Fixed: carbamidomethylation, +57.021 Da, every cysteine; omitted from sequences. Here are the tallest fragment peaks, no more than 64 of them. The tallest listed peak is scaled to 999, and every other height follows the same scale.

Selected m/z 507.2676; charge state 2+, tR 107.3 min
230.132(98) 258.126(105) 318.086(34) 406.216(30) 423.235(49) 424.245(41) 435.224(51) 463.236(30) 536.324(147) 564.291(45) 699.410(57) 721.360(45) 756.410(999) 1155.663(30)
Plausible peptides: {"AWGYLTFR": "good, 90%"}
Formula: C50H68N12O11 | Error: +7.5 ppm | Matched intensity: 86% | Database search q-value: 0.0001 | Source protein: Mitochondrial ribosomal protein S34 S homeolog (mrps34.S, Q7ZWW8) | Protein positions: 113-120 | Species: Xenopus laevis | Observed mass: 1012.521 Da | Stretches of unproven order: A1-W2, G3-Y4, T6-R8
Interpreted peaks: 756.410 [y6+]; 536.324 [y4+]; 258.126 [b2+]; 230.132 [a2+]; 435.224 [GYLT internal]; 423.235 [y3+]; 406.216 [y3-NH3+]; 463.236 [y7-NH3++]

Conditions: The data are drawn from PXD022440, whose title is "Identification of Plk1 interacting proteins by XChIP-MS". The sample analysed here came from Xenopus laevis. Sample conditions: material: chromatin immunoprecipitate from sperm nuclei replicated in egg extract; extract: formaldehyde cross-linked chromatin immunoprecipitation, in-gel tryptic digest. enzyme=trypsin. MS used: TripleTOF 4600.